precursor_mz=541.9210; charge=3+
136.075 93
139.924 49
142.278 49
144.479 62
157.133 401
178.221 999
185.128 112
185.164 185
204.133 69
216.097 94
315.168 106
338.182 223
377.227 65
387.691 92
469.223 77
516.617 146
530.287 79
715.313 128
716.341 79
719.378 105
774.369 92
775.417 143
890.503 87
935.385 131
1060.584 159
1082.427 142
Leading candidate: VLSK[GG]M[Oxidation]GYDFDYR
Posterior probability: 90%
Chemical formula: C72H106N18O23S
Calculated mass: 1622.7399 Da
Error: +0.8 ppm
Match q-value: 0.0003
Protein: Adenylate cyclase type 9 (ADCY9, O60503)
Protein's organism: Homo sapiens
Measured neutral mass: 1622.741 Da
Residues the ladder does not order: V1-K4, G6-Y7, D8-D10, Y11-R12
Peak assignments: 338.18 = y2, 715.31 = y5, 935.39 = y7, 1082.43 = y8, 185.16 = a2, 136.08 = Imm-Y

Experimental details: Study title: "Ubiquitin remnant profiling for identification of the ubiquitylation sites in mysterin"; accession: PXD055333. The sample was obtained from Homo sapiens. Recorded for this sample: strain: HEK293T; material: cells; extract: K-ε-GG ubiquitin remnant peptide enrichment. For digestion, trypsin was used. Mass spectrometer: Orbitrap Fusion Lumos. Fragmentation method: HCD.